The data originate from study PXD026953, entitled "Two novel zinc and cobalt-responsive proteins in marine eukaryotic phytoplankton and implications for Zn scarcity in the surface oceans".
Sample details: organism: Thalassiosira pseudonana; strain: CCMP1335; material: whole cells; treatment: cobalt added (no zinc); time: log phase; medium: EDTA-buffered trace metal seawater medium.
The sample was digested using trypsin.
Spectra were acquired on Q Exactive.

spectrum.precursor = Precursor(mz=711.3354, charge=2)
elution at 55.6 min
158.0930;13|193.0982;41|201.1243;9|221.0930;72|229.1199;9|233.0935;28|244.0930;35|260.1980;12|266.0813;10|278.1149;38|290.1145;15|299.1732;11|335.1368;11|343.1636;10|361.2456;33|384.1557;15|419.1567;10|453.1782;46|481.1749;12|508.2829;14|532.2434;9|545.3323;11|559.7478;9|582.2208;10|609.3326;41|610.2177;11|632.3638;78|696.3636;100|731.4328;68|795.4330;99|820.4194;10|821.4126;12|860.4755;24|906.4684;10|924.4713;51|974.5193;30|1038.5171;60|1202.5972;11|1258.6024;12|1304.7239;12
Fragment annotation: 696.3636 (y6); 795.4330 (y7); 632.3638 (y6-CH4SO); 221.0930 (b2); 731.4328 (y7-CH4SO); 1038.5171 (y9); 924.4713 (y8); 609.3326 (y5); 193.0982 (a2); 278.1149 (YN internal); 244.0930 (NE internal); 361.2456 (y3); 974.5193 (y9-CH4SO); 860.4755 (y8-CH4SO); 384.1557 (b3); 508.2829 (y4); 481.1749 (b4-NH3); 260.1980 (y2); 1258.6024 (y11); 335.1368 (GYN internal); 610.2177 (b5-NH3); 545.3323 (y5-CH4SO); 906.4684 (y8-H2O); 343.1636 (NEV internal); 229.1199 (EV internal); 201.1243 (EV-CO internal)
Putative IDs:
1. YGYNEVSTM[Oxidation]TLK [very strong]
PTMs: oxidation on M9 | Cleavages seen: 10 of 11 | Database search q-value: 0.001 | Termini: one end was not made by the enzyme | Order taken from the database: L11-K12